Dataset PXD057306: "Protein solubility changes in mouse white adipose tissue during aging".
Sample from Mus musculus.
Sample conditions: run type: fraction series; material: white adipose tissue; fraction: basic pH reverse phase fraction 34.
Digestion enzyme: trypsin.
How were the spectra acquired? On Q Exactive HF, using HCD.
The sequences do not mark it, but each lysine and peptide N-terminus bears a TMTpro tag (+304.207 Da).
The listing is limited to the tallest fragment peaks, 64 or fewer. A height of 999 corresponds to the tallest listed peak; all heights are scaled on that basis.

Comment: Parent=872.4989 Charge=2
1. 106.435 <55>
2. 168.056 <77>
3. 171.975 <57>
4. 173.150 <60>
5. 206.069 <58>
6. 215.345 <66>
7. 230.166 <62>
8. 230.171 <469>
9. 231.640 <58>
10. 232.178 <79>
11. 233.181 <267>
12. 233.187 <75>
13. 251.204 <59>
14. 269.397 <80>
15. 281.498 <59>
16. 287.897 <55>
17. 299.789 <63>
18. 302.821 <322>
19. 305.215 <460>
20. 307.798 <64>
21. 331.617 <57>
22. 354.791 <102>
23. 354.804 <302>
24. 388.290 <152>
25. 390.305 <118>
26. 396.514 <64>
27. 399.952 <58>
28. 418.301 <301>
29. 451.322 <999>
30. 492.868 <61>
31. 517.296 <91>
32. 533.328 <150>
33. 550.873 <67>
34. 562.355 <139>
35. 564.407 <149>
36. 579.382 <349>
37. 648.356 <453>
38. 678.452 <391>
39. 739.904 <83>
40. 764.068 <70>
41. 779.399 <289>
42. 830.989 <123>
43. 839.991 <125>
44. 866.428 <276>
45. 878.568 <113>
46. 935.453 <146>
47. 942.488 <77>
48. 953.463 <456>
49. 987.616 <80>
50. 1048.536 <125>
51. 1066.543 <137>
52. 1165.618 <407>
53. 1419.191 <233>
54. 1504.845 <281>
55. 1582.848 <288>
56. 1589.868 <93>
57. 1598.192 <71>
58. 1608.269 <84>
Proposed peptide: LDDMSSIVQK
ID confidence: very high
Other candidates: none
Modified residues: only the fixed ones
Formula: C63[13C]14H132N14[15N]4O24S
Precursor error: +5.7 ppm
Backbone bonds with an ion: 9 of 9
Taxon: Mus musculus
Order taken from the database: none
Interpreted peaks:
451.322  y1+
305.215  tag ion
953.463  b6+
648.356  b3+
1165.618  b8+
678.452  y3+
579.382  y2+
418.301  b1+
779.399  b4+
866.428  b5+
533.328  b2+
935.453  b6-H2O+
562.355  y2-NH3+
1066.543  b7+
1048.536  b7-H2O+
390.305  a1+
878.568  y5+